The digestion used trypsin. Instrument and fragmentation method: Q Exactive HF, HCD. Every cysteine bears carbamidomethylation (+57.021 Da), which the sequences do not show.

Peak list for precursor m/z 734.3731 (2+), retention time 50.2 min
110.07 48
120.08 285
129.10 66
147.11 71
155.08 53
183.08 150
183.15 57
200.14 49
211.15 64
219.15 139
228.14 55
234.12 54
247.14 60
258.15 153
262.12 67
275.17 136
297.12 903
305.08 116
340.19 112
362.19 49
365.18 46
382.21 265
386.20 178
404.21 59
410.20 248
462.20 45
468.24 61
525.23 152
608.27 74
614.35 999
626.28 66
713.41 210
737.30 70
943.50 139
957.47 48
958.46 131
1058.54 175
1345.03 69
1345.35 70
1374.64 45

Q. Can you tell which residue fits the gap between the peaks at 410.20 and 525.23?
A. Gap of 115.03 observed, consistent with residue mass 115.03 for aspartate (D).

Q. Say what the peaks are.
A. y(1) (147.11) | y(2) (275.17) | y(3) (404.21) | y(5) (614.35) | y(6) (713.41) | y(8) (943.50) | y(9) (1058.54) | b(2) (183.08) | b(3) (297.12) | b(4) (410.20) | b(5) (525.23) | b(6) (626.28) | y(1)-H2O (129.10) | y(2)-NH3 (258.15) | y(3)-H2O (386.20) | b(6)-H2O (608.27) | b(7)-H2O (737.30) | a(2) (155.08) | a(4) (382.21) | PL-CO internal (183.15) | NL-CO internal (200.14) | PL internal (211.15) | NL internal (228.14) | PLE internal (340.19) | PLEQ internal (468.24)

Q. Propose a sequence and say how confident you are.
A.
#1 (pyro)-QANLDTEVPLEQK (99%)

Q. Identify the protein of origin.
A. General stress protein FMN-binding split barrel domain-containing protein (SMACR_00802, A0A8S8ZZU6), residues 74 to 86.

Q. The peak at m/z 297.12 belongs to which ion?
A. m/z: 297.12 | Ion: b(3) | Description: the first 3 residues (QAN), charge 1+

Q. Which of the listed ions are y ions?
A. y1, y2, y3, y5, y6, y8 and y9.